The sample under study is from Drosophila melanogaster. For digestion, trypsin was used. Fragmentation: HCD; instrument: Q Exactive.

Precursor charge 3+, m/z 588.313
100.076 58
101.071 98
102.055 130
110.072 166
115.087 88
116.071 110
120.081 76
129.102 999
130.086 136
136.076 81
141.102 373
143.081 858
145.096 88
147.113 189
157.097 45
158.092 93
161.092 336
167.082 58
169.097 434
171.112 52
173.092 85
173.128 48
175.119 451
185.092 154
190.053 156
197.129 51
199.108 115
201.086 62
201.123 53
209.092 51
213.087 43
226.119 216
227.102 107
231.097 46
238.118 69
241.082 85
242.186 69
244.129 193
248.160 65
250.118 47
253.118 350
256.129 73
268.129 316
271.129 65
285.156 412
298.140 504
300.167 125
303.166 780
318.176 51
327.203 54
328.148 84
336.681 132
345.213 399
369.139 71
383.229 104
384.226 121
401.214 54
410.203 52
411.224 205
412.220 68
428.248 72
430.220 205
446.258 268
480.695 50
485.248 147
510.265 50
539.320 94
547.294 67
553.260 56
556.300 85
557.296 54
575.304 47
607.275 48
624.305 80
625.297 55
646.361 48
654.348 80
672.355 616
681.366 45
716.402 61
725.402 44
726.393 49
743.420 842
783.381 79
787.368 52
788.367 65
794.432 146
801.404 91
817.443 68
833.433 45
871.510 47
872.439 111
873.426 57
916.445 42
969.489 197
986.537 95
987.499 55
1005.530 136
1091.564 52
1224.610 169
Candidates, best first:
1. PAEIKPSAPAEPETPTK, secure
PTMs: none | Molecular formula: C78H127N19O27 | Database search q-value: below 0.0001 | Observed mass: 1761.917 Da
Annotation:
102.055 imm E
116.071 y2-NH3 2+
129.102 y1-H2O
130.086 y1-NH3
141.102 a2
147.113 y1
169.097 b2
238.118 int PSA-H2O
248.160 y2
256.129 int PSA
298.140 b3
327.203 y3-H2O
328.148 int PET
336.681 y6 2+
345.213 y3
383.229 a4
384.226 int KPSA
411.224 b4
428.248 y4-H2O
446.258 y4
485.248 y9 2+
539.320 b5
553.260 int PSAPAE
557.296 y5-H2O
575.304 y5
654.348 y6-H2O
672.355 y6
783.381 y7-H2O
801.404 y7
833.433 y16 2+
872.439 y8
969.489 y9
1091.564 b11
1224.610 y12